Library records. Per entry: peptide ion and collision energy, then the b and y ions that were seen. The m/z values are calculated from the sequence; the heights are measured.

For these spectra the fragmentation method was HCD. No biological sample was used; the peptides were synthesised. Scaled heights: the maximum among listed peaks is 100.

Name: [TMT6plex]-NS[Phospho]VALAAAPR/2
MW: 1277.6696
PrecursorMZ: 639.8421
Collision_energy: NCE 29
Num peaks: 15
175.119 24 y1
272.172 36 y2
343.209 21 y3
344.213 47 b1
414.246 27 y4
485.283 30 y5
511.211 30 b2
598.367 22 y6
669.404 53 y7
681.317 19 b4
768.473 100 y8
794.401 22 b5
865.438 12 b6
935.471 11 y9
1007.512 23 b8

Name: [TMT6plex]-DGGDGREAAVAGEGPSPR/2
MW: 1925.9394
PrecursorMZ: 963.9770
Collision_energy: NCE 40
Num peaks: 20
175.119 21 y1
272.172 20 y2
345.197 23 b1
456.257 9 y4
513.278 94 y5
574.267 43 b4
579.291 6 b10^2+
677.347 100 y14^2+
699.342 10 y7
707.842 11 b13^2+
736.352 12 b14^2+
770.379 29 y8
791.882 94 y17^2+
828.395 11 b16^2+
869.448 15 y9
940.485 16 y10
1011.522 29 y11
1140.564 37 y12
1353.687 9 y14
1414.676 11 b13

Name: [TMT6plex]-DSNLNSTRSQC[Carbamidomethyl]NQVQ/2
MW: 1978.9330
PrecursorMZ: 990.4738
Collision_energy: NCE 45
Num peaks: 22
147.076 35 y1
246.145 9 y2
345.197 100 b1
432.229 30 b2
546.272 87 b3
559.294 3 b8^2+
659.356 44 b4
666.839 6 b10^2+
746.854 4 b11^2+
773.399 48 b5
803.876 13 b12^2+
860.431 19 b6
867.905 7 b13^2+
917.439 5 b14^2+
961.479 12 b7
1019.469 6 y8
1120.516 4 y9
1204.612 4 b9
1207.548 4 y10
1321.591 4 y11
1434.675 4 y12
1635.750 8 y14

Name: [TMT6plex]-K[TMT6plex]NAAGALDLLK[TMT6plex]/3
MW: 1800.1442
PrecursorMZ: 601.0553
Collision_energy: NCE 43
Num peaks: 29
294.218 10 b1^2+
351.239 33 b2^2+
376.276 75 y1
386.758 47 b3^2+
422.276 38 b4^2+
450.787 80 b5^2+
486.306 51 b6^2+
489.360 39 y2
542.848 12 b7^2+
587.428 6 b1
600.361 100 b8^2+
602.444 30 y3
656.903 7 b9^2+
701.471 4 b2
713.445 2 b10^2+
717.471 17 y4
772.508 3 b3
830.555 7 y5
843.545 4 b4
900.567 6 b5
901.592 4 y6
958.613 6 y7
971.604 5 b6
1029.651 3 y8
1084.688 1 b7
1100.688 1 y9
1199.715 9 b8
1214.731 2 y10
1312.799 1 b9

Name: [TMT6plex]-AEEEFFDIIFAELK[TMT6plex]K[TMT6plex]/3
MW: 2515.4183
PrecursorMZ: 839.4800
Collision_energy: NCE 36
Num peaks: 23
301.207 15 b1
376.276 38 y1
423.812 22 y3^2+
430.250 13 b2
488.334 8 y4^2+
523.852 14 y5^2+
559.292 17 b3
597.387 13 y6^2+
653.929 12 y7^2+
688.335 34 b4
710.471 14 y8^2+
733.534 21 y2
767.984 9 y9^2+
835.404 36 b5
846.618 15 y3
975.660 22 y4
982.472 9 b6
1046.697 29 y5
1097.499 100 b7
1193.766 49 y6
1210.583 36 b8
1306.850 17 y7
1323.667 17 b9

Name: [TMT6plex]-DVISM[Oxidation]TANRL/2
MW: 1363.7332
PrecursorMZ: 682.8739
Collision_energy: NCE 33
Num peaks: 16
288.203 6 y2
345.197 100 b1
402.246 7 y3
444.266 71 b2
473.283 36 y4
557.350 66 b3
617.327 58 b9^2+
644.382 32 b4
721.366 4 y6
791.417 12 b5
808.398 24 y7
892.465 12 b6
921.482 20 y8
963.502 9 b7
1020.551 20 y9
1077.545 7 b8